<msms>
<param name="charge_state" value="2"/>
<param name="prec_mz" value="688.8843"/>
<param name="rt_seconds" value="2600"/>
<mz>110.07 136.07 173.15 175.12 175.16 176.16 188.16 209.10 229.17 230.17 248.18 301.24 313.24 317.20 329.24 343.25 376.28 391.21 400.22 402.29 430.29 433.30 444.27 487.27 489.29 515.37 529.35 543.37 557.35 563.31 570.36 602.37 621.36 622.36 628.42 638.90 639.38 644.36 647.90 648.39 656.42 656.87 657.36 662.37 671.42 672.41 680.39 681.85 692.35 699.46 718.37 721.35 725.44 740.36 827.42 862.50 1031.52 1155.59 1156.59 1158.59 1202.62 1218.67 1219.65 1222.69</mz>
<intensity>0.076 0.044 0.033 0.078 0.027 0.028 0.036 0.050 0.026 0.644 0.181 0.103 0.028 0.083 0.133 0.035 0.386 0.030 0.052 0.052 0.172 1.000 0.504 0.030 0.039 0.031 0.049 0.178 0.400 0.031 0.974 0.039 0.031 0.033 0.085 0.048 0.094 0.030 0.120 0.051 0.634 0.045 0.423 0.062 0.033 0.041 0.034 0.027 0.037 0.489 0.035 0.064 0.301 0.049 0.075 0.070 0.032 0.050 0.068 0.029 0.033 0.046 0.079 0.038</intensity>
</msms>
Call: [TMT6plex]-VDLVC[Trioxidation]HGK[TMT6plex] [90%]
Formula: C53[13C]8H103N13[15N]2O18S; Explained intensity: 57%; Bonds covered: 7 of 7; Precursor neutral mass: 1375.754 Da
Annotated peaks:
- 110.07: imm(H)
- 230.17: intact tag
- 301.24: a1+
- 329.24: b1+
- 376.28: y1+
- 433.30: y2+
- 444.27: b2+
- 529.35: a3+
- 557.35: b3+
- 570.36: y3+
- 628.42: a4+
- 656.42: b4+
- 721.35: y4+

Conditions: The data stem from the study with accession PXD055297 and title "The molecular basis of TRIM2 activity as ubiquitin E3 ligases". The study's record names Homo sapiens and Mus musculus. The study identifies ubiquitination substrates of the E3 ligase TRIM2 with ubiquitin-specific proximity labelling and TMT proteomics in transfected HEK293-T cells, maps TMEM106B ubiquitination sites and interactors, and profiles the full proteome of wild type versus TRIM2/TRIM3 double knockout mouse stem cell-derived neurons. Conditions of this sample: method: TMT isobaric labelling, high pH reversed-phase fractionation, nanoLC-MS/MS DDA; fraction: fraction 11. Peptides were generated by digestion with trypsin. MS/MS fragmentation: HCD.